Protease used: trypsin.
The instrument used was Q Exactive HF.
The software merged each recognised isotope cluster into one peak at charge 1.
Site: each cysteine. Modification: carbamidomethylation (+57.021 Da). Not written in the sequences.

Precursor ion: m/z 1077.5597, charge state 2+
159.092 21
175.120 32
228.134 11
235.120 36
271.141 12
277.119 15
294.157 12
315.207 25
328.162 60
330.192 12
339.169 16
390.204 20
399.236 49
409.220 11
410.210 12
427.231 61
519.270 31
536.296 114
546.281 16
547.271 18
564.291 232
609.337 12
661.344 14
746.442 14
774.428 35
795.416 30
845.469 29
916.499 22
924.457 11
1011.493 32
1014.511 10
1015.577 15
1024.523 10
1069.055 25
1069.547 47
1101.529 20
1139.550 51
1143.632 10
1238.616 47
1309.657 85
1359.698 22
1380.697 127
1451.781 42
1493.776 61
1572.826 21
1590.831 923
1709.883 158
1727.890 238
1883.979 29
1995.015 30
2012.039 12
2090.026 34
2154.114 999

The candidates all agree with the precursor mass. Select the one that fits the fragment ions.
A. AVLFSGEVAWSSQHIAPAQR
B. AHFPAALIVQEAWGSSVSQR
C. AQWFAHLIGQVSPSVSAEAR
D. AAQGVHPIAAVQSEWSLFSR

D - AAQGVHPIAAVQSEWSLFSR. Matched ions (b and y): 1 for A, 2 for B, 2 for C and 26 for D.

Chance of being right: 0.99
Fragment ions:
2154.114 prec
1590.831 y14
1727.890 y15
564.291 b6
1709.883 y15-H2O
1380.697 y12
536.296 a6
1309.657 y11
427.231 b5
1493.776 y13
328.162 b4
1139.550 y9
399.236 a5
1238.616 y10
235.120 internal HP
774.428 b8
175.120 y1
1011.493 y8
795.416 y6
1995.015 y18-NH3
1883.979 y17
845.469 b9
1069.055 prec-NH3^2+
916.499 b10
1359.698 b14
159.092 imm(W)
1572.826 y14-H2O
546.281 b6-H2O
1015.577 b11
661.344 b7
609.337 y5
271.141 b3
294.157 internal GVH
2012.039 y18
924.457 y7
409.220 y3
228.134 internal VQ
1143.632 b12